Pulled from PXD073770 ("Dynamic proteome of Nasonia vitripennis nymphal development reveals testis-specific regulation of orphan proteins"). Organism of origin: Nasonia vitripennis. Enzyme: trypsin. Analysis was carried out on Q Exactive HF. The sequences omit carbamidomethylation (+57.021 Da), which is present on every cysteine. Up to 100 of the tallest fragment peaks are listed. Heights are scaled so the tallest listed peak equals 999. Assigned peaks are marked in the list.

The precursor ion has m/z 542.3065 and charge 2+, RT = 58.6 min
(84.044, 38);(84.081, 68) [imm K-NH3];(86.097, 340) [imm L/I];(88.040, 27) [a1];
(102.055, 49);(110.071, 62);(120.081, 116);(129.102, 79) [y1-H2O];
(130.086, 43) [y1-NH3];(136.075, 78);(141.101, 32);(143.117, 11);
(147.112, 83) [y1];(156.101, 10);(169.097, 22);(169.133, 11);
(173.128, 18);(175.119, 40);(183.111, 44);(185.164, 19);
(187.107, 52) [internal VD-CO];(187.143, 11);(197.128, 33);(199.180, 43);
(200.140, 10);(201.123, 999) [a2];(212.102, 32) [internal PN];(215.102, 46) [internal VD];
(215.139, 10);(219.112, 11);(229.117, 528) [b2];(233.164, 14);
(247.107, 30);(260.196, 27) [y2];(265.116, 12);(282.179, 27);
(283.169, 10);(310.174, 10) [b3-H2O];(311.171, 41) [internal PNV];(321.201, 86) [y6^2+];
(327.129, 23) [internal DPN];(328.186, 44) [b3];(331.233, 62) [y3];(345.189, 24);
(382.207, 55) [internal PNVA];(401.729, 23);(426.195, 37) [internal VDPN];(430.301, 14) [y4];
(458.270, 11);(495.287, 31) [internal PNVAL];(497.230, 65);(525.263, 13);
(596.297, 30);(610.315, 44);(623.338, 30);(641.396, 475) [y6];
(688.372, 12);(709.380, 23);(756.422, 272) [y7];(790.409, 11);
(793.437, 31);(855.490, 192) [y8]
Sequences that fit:
1) DLVDPNVALK (prob. 99%)
Mods: none; Precursor error: +1.2 ppm; Explained intensity: 77%; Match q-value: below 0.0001; Taxon: Nasonia vitripennis; Order not fixed by the main ion series: D1-L2, P5-N6